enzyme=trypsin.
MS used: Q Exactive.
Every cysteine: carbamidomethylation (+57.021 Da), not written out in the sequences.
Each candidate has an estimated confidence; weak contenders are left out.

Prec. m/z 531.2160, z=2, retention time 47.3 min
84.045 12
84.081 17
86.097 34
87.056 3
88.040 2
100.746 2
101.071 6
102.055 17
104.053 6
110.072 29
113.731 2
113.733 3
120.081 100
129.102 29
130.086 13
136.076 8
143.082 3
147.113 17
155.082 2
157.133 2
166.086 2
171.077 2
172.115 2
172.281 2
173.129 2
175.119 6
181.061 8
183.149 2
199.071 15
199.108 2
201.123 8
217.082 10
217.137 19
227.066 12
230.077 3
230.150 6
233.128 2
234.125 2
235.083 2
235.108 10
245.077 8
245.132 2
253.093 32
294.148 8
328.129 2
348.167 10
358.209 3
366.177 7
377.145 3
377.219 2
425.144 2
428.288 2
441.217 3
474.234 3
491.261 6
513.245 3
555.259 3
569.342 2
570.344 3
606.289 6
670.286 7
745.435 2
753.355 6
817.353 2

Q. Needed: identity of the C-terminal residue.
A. K (lysine).

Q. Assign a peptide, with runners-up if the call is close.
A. EDFDNFM[Oxidation]K - 99%

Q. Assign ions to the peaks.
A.
147.11: y1 +K
294.15: y2 +M[Oxidation]
441.22: y3 +F
555.26: y4 +N
670.29: y5 +D
817.35: y6 +F
245.08: b2 +ED
129.10: y1-18
130.09: y1-17
230.15: y2-64
377.22: y3-64
491.26: y4-64
606.29: y5-64
753.36: y6-64
227.07: b2-18
102.06: a1
217.08: a2
377.15: FDN internal
84.05: immonium E-18
84.08: immonium K-17
87.06: immonium N
88.04: immonium D
104.05: immonium M
120.08: immonium F

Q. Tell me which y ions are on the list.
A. y1, y2, y3, y4, y5 and y6.

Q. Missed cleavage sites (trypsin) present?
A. No missed sites.

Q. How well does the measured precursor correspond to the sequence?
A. m/z (calc) = 531.2159; error = +0.3 ppm.